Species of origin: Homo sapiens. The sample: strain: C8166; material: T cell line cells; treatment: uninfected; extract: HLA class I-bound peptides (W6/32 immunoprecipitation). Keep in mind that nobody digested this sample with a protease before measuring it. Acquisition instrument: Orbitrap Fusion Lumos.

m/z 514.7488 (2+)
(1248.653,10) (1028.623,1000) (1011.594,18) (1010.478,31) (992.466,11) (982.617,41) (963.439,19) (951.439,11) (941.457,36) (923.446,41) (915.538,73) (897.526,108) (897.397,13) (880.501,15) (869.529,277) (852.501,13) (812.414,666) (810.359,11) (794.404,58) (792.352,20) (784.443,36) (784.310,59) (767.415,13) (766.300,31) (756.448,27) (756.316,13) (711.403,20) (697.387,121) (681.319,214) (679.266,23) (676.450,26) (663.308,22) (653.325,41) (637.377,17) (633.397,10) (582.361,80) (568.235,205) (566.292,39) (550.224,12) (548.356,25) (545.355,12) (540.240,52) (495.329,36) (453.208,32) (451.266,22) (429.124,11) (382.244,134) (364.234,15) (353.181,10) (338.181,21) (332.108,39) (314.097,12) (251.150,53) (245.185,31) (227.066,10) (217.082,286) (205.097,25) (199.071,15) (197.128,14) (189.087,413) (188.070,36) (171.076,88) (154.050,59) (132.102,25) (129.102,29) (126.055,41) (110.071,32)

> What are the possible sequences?
SEDDSLHLL (confidence 99%)

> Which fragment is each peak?
812.414 y7
189.087 a2
217.082 b2
382.244 y3
697.387 y6
582.361 y5
784.310 b7
794.404 y7-H2O
251.150 internal LH
923.446 y8-H2O
332.108 b3
941.457 y8
495.329 y4
110.071 H immonium
453.208 internal DSLH
245.185 y2
766.300 b7-H2O
132.102 y1
451.266 internal SLHL
338.181 internal SLH
199.071 b2-H2O
364.234 y3-H2O
756.316 a7
897.397 b8
314.097 b3-H2O
429.124 b4-H2O

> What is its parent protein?
Periodic tryptophan protein 2 homolog (PWP2, Q15269), residues 898 to 906.